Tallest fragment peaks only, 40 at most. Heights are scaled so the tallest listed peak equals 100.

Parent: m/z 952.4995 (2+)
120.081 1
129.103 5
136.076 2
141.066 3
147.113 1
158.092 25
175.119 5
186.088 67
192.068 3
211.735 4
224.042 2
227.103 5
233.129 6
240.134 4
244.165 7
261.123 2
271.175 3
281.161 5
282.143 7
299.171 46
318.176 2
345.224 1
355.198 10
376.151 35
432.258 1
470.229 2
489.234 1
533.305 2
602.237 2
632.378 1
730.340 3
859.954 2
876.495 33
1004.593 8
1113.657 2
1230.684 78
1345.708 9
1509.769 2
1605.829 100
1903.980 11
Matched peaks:
ion	m/z
y1	175.119
y3	345.224
y4	432.258
y5	533.305
y6	632.378
y8	876.495
y9	1004.593
y11	1230.684
y12	1345.708
y14	1605.829
y15²⁺	859.954
b2	186.088
b3	299.171
b3-H2O	281.161
b3-NH3	282.143
a2	158.092
a3	271.175
PE internal	227.103
PY-CO internal	233.129
PY internal	261.123
PEK internal	355.198
PYD internal	376.151
IPYD internal	489.234
PYDPEK internal	730.340
Imm-F	120.081
Imm-Y	136.076
Best match: NAIPYDPEKPFVTSGIR
Match confidence: 0.99
Mass error: +0.3 ppm
Intensity explained: 90%
Taxon: Bacillus subtilis
Order taken from the database: N1-A2, P4-Y5, P7-E8, P10-F11, G15-I16

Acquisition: This sample is of Bacillus subtilis subsp. subtilis str. 168 origin. Recorded for this sample: strain: 168. The proteins underwent trypsin digestion. The experiment used Q Exactive as its mass spectrometer.